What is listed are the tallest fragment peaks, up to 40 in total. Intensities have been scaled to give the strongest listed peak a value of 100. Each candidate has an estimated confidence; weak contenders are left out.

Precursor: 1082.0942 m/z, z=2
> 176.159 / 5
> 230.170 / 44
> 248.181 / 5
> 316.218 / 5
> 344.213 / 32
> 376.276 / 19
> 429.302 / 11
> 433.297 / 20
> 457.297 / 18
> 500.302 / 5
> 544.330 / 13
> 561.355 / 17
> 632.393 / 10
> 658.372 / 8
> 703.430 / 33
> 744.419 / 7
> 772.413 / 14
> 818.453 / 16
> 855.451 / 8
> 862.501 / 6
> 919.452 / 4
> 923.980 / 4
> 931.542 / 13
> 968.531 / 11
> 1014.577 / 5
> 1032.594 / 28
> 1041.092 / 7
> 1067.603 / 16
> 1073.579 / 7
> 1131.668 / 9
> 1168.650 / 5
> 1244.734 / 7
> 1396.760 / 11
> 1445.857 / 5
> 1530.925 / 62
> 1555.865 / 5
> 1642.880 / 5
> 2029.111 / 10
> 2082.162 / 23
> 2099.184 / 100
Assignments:
376.276  y1
433.297  y2
561.355  y3
632.393  y4
703.430  y5
818.453  y6
931.542  y7
1032.594  y8
1244.734  y10
344.213  b1
457.297  b2
544.330  b3
658.372  b4
772.413  b5
919.452  b6
1014.577  y8-H2O
1555.865  y13-CH4SO
855.451  b6-CH4SO
968.531  b7-CH4SO
1067.603  b8-CH4SO
1168.650  b9-CH4SO
1396.760  b11-CH4SO
316.218  a1
429.302  a2
744.419  a5
1073.579  prec-NH3++
230.170  tag ion
Suggested sequence: (+229.16)-NISNNM(+15.99)LVTIDAAQGK(+229.16)
Confidence in the match: very high
Modified residues: a TMT 6/10/11-plex tag on the N-terminus, oxidation on M6 and a TMT 6/10/11-plex tag on K16; Monoisotopic mass: 2162.1771 Da; Precursor mass error: -1.5 ppm; Intensity explained: 61%; Protein match: Pyruvate kinase (pyk, Q99TG5)

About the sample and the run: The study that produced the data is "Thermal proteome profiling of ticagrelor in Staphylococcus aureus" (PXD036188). Source species: Staphylococcus aureus. Two-dimensional thermal proteome profiling (temperature and ticagrelor concentration) was used to find proteins whose stability or abundance changes when Staphylococcus aureus lysate or live cells are exposed to the antiplatelet drug ticagrelor. This was part of a study of drug combinations in Gram-positive bacteria, where ticagrelor synergised with cationic antibiotics. Experimental condition: tmt mix: ticagrelor doses and temperatures (2D thermal proteome profiling). Digestion: trypsin. Data were collected on Q Exactive.